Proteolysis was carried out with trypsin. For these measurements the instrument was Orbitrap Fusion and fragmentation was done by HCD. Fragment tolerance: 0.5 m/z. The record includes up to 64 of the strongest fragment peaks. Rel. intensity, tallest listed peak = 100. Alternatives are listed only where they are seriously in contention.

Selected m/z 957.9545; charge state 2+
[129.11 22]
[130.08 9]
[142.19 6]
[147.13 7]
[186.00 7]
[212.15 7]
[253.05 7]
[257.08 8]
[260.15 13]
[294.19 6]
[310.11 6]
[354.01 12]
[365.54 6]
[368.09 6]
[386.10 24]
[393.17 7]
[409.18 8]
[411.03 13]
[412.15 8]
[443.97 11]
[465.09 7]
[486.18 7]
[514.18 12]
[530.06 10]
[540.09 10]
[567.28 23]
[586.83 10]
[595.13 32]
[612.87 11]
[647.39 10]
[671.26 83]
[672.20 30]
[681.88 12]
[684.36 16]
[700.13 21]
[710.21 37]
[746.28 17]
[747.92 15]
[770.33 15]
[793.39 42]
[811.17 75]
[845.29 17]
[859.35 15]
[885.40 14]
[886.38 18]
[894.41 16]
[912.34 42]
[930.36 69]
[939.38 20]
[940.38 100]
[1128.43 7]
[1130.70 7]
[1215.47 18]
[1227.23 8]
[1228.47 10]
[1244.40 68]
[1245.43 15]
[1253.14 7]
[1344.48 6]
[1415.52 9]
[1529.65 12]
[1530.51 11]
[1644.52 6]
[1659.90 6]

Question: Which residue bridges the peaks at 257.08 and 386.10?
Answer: A gap of 129.02 fits glutamate (E), residue mass 129.04.

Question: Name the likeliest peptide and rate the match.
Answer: AGKENAESENVDPNAELK 99%

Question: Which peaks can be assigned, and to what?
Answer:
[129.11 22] b2
[130.08 9] unknown
[142.19 6] unknown
[147.13 7] y1
[186.00 7] unknown
[212.15 7] unknown
[253.05 7] unknown
[257.08 8] b3
[260.15 13] y2
[294.19 6] unknown
[310.11 6] unknown
[354.01 12] unknown
[365.54 6] unknown
[368.09 6] b4-H2O
[386.10 24] b4
[393.17 7] unknown
[409.18 8] unknown
[411.03 13] unknown
[412.15 8] unknown
[443.97 11] unknown
[465.09 7] unknown
[486.18 7] unknown
[514.18 12] unknown
[530.06 10] unknown
[540.09 10] unknown
[567.28 23] unknown
[586.83 10] unknown
[595.13 32] unknown
[612.87 11] unknown
[647.39 10] unknown
[671.26 83] y6
[672.20 30] y6 13C
[681.88 12] unknown
[684.36 16] unknown
[700.13 21] b7
[710.21 37] unknown
[746.28 17] unknown
[747.92 15] unknown
[770.33 15] b8-NH3
[793.39 42] unknown
[811.17 75] unknown
[845.29 17] unknown
[859.35 15] unknown
[885.40 14] y8
[886.38 18] unknown
[894.41 16] unknown
[912.34 42] unknown
[930.36 69] unknown
[939.38 20] unknown
[940.38 100] unknown
[1128.43 7] y10
[1130.70 7] unknown
[1215.47 18] y11
[1227.23 8] unknown
[1228.47 10] unknown
[1244.40 68] b12
[1245.43 15] b12 13C
[1253.14 7] unknown
[1344.48 6] y12
[1415.52 9] y13
[1529.65 12] y14
[1530.51 11] y14 13C
[1644.52 6] unknown
[1659.90 6] unknown

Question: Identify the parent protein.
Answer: Protein B4-like (h1-8.L, A0A1L8GPI9), residues 121 to 138.

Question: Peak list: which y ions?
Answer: y1, y2, y6, y8, y10, y11, y12, y13 and y14.

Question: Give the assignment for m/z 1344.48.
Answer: m/z 1344.48 = y12; the last 12 residues (ESENVDPNAELK), charge 1+.